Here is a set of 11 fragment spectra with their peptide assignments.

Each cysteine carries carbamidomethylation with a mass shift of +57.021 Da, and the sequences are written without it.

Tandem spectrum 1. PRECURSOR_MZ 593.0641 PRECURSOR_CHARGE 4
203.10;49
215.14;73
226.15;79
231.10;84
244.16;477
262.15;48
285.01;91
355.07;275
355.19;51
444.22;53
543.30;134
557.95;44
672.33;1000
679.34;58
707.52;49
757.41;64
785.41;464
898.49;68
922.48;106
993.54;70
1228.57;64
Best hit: ERSAVEILTETFAHIEAVEPK (probable)
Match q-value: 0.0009
Stretches of unproven order: E1-A4, T9-F12, H14-E19, P20-K21
Marked peaks: 244.16 y(2), 922.48 y(8), 993.54 y(9), 444.22 b(4), 543.30 b(5), 672.33 b(6), 785.41 b(7), 898.49 b(8), 226.15 y(2)-H2O, 355.19 y(3)-H2O, 203.10 internal TE-CO, 215.14 internal LT, 231.10 internal TE

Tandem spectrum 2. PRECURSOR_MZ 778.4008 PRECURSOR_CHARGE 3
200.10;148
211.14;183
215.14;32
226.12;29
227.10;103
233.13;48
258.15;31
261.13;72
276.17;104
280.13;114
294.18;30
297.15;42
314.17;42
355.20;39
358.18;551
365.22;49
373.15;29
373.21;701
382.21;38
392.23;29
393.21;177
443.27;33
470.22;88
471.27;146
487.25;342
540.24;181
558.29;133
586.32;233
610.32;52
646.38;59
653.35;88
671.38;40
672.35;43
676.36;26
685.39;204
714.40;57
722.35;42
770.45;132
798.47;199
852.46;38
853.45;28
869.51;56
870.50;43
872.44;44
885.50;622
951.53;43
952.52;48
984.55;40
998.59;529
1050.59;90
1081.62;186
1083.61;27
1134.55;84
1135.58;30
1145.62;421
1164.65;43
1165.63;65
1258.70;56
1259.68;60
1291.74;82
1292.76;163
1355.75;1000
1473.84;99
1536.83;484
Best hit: ELAYLPQGVIDPHDLPQGSQR (probable)
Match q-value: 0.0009
Stretches of unproven order: E1-A3, Y4-G8, V9-D11, P12-D14, P16-R21
Marked peaks: 672.35 y(6), 393.21 y(7)++, 1134.55 y(10), 314.17 b(3), 872.44 b(8), 722.35 y(13)-H2O++, 215.14 a(2)

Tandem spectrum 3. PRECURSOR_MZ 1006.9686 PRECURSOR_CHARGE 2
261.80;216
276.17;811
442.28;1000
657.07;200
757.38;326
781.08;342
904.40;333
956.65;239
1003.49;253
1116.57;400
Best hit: FFDGEDSVLVM(+15.99)AEDPAVR (probable)
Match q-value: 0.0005
Stretches of unproven order: F1-V8, A12-D14, P15-R18
Marked peaks: 442.28 y(4), 757.38 y(7), 904.40 y(8), 1003.49 y(9), 1116.57 y(10)

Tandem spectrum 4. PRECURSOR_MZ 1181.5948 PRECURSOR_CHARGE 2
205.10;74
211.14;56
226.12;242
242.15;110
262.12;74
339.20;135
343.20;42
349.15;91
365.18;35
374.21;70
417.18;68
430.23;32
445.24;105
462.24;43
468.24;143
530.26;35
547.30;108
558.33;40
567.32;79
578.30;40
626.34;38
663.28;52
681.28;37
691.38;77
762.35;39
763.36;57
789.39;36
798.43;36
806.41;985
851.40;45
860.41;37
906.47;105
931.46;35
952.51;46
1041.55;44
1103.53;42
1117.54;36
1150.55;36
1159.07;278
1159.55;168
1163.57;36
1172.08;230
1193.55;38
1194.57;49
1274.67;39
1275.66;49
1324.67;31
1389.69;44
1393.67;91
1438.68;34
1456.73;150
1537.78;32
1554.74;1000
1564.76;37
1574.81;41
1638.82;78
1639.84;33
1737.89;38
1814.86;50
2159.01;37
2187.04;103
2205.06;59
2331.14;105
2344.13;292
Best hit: IQTSPVTATAAAETNPLYAISGW (probable)
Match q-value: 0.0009
Stretches of unproven order: I1-Q2, P5-A8, T9-A11, A12-N15, P16-A19
Marked peaks: 205.10 y(1), 262.12 y(2), 349.15 y(3), 462.24 y(4), 906.47 y(8), 1564.76 y(15), 242.15 b(2), 343.20 b(3), 430.23 b(4), 798.43 b(8), 1041.55 b(11), 1456.73 b(15), 952.51 b(10)-H2O, 1324.67 b(14)-H2O

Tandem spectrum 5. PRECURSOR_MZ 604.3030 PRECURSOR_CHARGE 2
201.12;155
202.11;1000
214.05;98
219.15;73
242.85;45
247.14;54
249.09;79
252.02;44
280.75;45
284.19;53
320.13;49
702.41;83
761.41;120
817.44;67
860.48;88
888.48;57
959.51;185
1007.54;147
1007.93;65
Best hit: TM(+15.99)AADALELTR (probable)
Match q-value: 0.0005
Stretches of unproven order: T1-M2, A6-R11
Marked peaks: 702.41 y(6), 817.44 y(7), 888.48 y(8), 959.51 y(9), 249.09 b(2), 320.13 b(3)

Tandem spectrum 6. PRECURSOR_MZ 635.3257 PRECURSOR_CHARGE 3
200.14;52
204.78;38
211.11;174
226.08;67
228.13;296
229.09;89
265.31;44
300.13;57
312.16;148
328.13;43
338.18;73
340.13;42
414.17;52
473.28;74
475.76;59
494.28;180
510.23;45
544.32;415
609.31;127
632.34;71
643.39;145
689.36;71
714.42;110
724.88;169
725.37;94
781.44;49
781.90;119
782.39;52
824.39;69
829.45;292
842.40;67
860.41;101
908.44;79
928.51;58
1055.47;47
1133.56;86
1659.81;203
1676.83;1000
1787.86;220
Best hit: VQNNANIAELIDDRYR (confident)
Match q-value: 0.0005
Stretches of unproven order: V1-Q2, I7-E9, L10-D12, Y15-R16
Marked peaks: 338.18 y(2), 494.28 y(3), 609.31 y(4), 475.76 y(7)++, 632.34 y(10)++, 689.36 y(11)++, 724.88 y(12)++, 781.90 y(13)++, 1676.83 y(14), 228.13 b(2), 1133.56 y(9)-NH3, 1659.81 y(14)-NH3, 1787.86 y(15)-NH3, 211.11 b(2)-NH3, 510.23 b(5)-NH3, 200.14 a(2), 229.09 internal NN, 300.13 internal NNA

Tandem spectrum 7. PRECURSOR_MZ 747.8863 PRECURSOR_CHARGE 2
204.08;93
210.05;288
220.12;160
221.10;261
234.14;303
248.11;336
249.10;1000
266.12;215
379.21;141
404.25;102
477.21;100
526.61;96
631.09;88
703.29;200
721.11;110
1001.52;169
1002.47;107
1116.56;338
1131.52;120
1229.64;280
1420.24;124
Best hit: QHIDANLNNAGISK (probable)
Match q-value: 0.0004
Stretches of unproven order: Q1-H2, A5-A10, G11-I12, S13-K14
Marked peaks: 234.14 y(2), 404.25 y(4), 1001.52 y(10), 1116.56 y(11), 1229.64 y(12), 266.12 b(2), 379.21 b(3), 248.11 b(2)-H2O, 249.10 b(2)-NH3, 477.21 b(4)-NH3, 1002.47 b(9)-H2O, 1131.52 b(11)-NH3

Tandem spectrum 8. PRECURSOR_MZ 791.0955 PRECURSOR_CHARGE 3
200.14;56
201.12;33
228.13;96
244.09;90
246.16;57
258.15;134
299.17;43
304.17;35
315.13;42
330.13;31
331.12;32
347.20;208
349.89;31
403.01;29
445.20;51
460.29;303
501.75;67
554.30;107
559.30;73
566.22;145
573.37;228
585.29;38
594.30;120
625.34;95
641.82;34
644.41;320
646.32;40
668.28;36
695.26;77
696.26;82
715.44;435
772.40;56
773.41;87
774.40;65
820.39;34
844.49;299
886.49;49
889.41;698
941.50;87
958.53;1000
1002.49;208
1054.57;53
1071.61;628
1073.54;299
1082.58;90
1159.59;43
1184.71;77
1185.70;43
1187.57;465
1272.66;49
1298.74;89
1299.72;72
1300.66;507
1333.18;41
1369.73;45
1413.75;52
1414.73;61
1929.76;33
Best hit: RTPGFSGADLANLINEAAILTAR (confident)
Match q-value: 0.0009
Stretches of unproven order: R1-T2, P3-F5, G7-A8, A22-R23
Marked peaks: 246.16 y(2), 347.20 y(3), 460.29 y(4), 573.37 y(5), 644.41 y(6), 715.44 y(7), 844.49 y(8), 958.53 y(9), 1071.61 y(10), 1298.74 y(12), 258.15 b(2), 559.30 b(5), 646.32 b(6), 774.40 b(8), 889.41 b(9), 445.20 b(9)++, 1002.49 b(10), 501.75 b(10)++, 1073.54 b(11), 1187.57 b(12), 594.30 b(12)++, 1300.66 b(13), 1413.75 b(14), 941.50 y(9)-NH3, 585.29 b(12)-H2O++, 641.82 b(13)-H2O++, 1054.57 b(21)-H2O++, 1159.59 a(12), 1272.66 a(13), 200.14 internal NL-CO, 228.13 internal NL, 244.09 internal NE, 299.17 internal LAN, 315.13 internal NEA, 331.12 internal SGAD

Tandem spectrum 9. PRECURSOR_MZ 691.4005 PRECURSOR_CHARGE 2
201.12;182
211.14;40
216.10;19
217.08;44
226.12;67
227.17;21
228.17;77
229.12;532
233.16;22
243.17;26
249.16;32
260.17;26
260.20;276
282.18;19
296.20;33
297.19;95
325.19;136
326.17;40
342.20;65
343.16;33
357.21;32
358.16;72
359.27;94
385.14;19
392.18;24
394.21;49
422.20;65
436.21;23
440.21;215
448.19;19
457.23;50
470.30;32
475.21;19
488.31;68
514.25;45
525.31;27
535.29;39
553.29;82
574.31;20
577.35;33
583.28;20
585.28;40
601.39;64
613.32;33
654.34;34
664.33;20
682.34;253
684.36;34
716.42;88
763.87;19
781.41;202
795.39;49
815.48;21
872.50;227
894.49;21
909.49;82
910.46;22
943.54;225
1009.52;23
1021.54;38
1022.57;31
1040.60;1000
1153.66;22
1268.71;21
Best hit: LDLPAGVDIEVKL (confident)
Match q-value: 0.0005
Stretches of unproven order: K12-L13
Marked peaks: 260.20 y(2), 359.27 y(3), 488.31 y(4), 601.39 y(5), 716.42 y(6), 815.48 y(7), 872.50 y(8), 943.54 y(9), 1040.60 y(10), 577.35 y(11)++, 1268.71 y(12), 229.12 b(2), 342.20 b(3), 781.41 b(8), 894.49 b(9), 243.17 y(2)-NH3, 470.30 y(4)-H2O, 201.12 a(2), 211.14 internal LP, 226.12 internal PAG, 228.17 internal VK, 282.18 internal LPA, 325.19 internal PAGV, 326.17 internal DLP, 343.16 internal AGVD, 357.21 internal EVK, 358.16 internal DIE, 440.21 internal PAGVD, 457.23 internal VDIE, 553.29 internal PAGVDI

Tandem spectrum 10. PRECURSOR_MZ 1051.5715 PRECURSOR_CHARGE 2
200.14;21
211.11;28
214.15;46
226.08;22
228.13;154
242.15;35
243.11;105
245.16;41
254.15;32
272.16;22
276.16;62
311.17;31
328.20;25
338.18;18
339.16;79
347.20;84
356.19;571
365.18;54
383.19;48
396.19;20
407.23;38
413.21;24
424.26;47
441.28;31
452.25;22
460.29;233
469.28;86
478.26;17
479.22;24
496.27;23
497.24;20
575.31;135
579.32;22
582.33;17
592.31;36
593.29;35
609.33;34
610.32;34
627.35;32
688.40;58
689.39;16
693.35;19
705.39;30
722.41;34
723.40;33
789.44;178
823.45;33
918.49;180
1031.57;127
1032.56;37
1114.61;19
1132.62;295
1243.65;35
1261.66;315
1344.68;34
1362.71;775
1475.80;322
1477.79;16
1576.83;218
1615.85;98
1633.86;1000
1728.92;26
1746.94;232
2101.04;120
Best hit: LNQIGTLTETLETIDLATR (confident)
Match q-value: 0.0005
Stretches of unproven order: L1-N2, T18-R19
Marked peaks: 276.16 y(2), 347.20 y(3), 460.29 y(4), 575.31 y(5), 688.40 y(6), 789.44 y(7), 918.49 y(8), 1031.57 y(9), 1132.62 y(10), 1261.66 y(11), 1362.71 y(12), 1475.80 y(13), 1576.83 y(14), 1633.86 y(15), 1746.94 y(16), 228.13 b(2), 356.19 b(3), 469.28 b(4), 627.35 b(6), 1114.61 y(10)-H2O, 1243.65 y(11)-H2O, 1615.85 y(15)-H2O, 1728.92 y(16)-H2O, 211.11 b(2)-NH3, 338.18 b(3)-H2O, 339.16 b(3)-NH3, 452.25 b(4)-NH3, 609.33 b(6)-H2O, 610.32 b(6)-NH3, 722.41 b(7)-H2O, 723.40 b(7)-NH3, 200.14 a(2), 328.20 a(3), 441.28 a(4), 214.15 internal QI-CO, 242.15 internal QI, 243.11 internal NQ, 254.15 internal IGT-H2O, 272.16 internal IGT, 413.21 internal NQIG

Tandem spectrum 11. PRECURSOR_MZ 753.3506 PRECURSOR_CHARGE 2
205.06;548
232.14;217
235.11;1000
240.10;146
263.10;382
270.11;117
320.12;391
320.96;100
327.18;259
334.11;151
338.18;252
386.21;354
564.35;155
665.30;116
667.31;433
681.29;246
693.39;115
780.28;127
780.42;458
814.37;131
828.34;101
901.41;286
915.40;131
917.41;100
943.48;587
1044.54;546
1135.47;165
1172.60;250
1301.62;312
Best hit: GM(+15.99)EQTYSELIYR (confident)
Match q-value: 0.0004
Stretches of unproven order: G1-M2, Y11-R12
Marked peaks: 338.18 y(2), 564.35 y(4), 693.39 y(5), 780.42 y(6), 943.48 y(7), 1044.54 y(8), 1172.60 y(9), 205.06 b(2), 334.11 b(3), 270.11 b(3)-CH4SO

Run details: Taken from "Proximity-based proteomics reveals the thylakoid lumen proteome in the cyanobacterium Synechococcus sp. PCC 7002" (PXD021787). Organisms in this study: Synechococcus sp. and Picosynechococcus sp. PCC 7002. In vivo biotin-phenol/H2O2 labelling, bead-beating lysis in RIPA buffer, streptavidin bead enrichment, on-bead trypsin digestion, STAGE-tip desalting; nanoLC on BEH C18 with a 160 min gradient, Q Exactive HF-X top-12 DDA; MaxQuant LFQ. Protease for the digest: trypsin. The measurements were made on Q Exactive HF-X. Processing: isotope clusters collapsed and converted to charge 1; other peaks left as measured.